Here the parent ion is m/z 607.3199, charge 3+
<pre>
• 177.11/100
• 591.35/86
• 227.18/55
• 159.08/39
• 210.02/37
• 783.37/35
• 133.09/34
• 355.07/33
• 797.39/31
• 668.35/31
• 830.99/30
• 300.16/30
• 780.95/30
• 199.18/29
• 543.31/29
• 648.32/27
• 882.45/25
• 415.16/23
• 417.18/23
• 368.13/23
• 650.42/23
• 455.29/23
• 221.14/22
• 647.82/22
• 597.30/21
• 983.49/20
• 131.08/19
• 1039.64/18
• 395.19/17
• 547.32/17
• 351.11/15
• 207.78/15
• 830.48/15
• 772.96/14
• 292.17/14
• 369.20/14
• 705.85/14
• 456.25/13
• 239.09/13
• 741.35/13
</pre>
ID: LLLADPDVTVDALDHGR
Probability correct: 0.99
Modified residues: none
Precursor error: -5.3 ppm
Explained intensity: 31%
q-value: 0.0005
Protein match: histone deacetylase (CHLRE_11g469600v5, A0A2K3D892)
Position in protein: 538-554
Neutral mass: 1818.938 Da
Order not shown by the fragments: L3-D5, P6-V8, L13-D14, H15-R17
Identified fragments:
227.18  b2
783.37  y7
797.39  y15 2+
668.35  y6
300.16  int LAD
199.18  a2
648.32  y12 2+ M+1
882.45  y8
647.82  y12 2+
597.30  y5
983.49  y9
369.20  y3

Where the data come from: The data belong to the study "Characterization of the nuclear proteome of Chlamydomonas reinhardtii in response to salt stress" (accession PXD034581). In terms of species, the sample is from Chlamydomonas reinhardtii. Sample details: strain: CC-503 cw92 mt+; material: cells; extract: nuclear proteins; medium: TAP medium; time: 24 h. The enzyme used for digestion was trypsin. Instrument: maXis.